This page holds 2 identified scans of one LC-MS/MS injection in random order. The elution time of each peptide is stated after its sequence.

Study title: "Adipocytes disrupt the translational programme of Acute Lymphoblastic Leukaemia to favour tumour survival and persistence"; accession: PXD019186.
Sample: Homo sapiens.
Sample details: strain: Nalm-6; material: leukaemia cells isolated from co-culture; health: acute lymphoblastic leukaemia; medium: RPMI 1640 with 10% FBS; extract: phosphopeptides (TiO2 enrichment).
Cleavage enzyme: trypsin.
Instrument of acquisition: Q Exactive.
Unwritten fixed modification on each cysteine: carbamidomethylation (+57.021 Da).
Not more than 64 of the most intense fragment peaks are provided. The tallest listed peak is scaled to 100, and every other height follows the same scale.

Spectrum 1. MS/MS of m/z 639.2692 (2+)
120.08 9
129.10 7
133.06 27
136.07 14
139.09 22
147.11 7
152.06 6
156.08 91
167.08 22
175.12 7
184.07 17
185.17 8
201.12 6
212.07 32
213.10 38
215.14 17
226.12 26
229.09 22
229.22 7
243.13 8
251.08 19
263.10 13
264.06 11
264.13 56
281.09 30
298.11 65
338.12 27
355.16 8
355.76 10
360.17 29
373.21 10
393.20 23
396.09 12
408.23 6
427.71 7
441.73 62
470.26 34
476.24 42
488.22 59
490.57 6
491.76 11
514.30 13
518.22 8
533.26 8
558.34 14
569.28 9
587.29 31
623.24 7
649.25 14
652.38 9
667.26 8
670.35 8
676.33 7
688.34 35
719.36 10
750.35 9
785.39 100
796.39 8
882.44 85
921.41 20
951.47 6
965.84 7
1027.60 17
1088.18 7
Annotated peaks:
Imm-F	120.08
y1	156.08
internal-TV	201.12
b2-NH3	212.07
y2	213.10
b2	229.09
b3-H3PO4	298.11
y3	360.17
y8++	393.20
b3	396.09
y9++	441.73
y10-H3PO4++	476.24
y5	488.22
y11-H3PO4++	533.26
y6	587.29
y7	688.34
y8	785.39
y9	882.44
y10-H3PO4	951.47
Assignment: NNS[Phospho]PPTVGAFGH [0.99]
tR = 72.8 min

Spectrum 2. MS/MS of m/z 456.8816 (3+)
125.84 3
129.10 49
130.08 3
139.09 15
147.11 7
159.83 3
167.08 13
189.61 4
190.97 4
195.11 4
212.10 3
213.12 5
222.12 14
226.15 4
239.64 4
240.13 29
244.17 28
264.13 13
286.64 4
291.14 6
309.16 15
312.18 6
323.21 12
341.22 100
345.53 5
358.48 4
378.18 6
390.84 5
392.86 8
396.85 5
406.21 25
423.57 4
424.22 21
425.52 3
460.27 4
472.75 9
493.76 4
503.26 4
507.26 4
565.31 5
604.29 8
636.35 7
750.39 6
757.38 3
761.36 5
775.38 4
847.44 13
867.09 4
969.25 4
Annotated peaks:
y1-H2O	129.10
y1	147.11
internal-PP	195.11
internal-PN	212.10
y2-H2O	226.15
y4++	239.64
b2-H2O	240.13
y2	244.17
internal-PPN	309.16
y3-H2O	323.21
y3	341.22
y8++	424.22
y4-H2O	460.27
y9++	472.75
y10-H3PO4++	507.26
y5	565.31
internal-PPNASH	604.29
y6	636.35
y7	750.39
y8	847.44
Assignment: EKS[Phospho]PPNASHPPK [0.99]
tR = 27.8 min